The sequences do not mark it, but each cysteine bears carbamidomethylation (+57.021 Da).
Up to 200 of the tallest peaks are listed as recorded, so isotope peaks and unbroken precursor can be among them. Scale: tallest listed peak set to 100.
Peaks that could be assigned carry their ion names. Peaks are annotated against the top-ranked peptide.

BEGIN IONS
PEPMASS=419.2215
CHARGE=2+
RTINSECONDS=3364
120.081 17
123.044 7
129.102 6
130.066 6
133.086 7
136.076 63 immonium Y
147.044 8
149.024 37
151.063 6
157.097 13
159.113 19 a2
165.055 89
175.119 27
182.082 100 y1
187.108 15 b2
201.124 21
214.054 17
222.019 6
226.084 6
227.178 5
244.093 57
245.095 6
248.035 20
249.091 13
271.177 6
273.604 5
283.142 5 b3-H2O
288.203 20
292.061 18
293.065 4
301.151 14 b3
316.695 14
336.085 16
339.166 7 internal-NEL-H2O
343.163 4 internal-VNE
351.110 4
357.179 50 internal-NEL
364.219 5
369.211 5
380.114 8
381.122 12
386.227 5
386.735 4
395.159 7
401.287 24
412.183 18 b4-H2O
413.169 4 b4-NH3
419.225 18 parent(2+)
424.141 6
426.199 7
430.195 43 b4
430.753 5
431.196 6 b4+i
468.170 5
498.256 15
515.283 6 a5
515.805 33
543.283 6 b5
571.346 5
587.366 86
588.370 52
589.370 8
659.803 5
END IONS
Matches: {"SVNELIY": "95%"}
Formula: C38H60N8O13 | Monoisotopic mass: 836.4280 Da | Precursor mass error: +0.6 ppm | Bonds covered: 5 of 6 | Source protein: Large ribosomal subunit protein uL30 (Rpl7, P14148) | Position in protein: 171-177 | Measured neutral mass: 836.428 Da | Residues the ladder does not order: S1-V2

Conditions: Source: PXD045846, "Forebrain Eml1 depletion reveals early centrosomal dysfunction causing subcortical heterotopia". The biological material was derived from Mus musculus. Cleavage enzyme: trypsin. Which instrument and fragmentation? Q Exactive and HCD.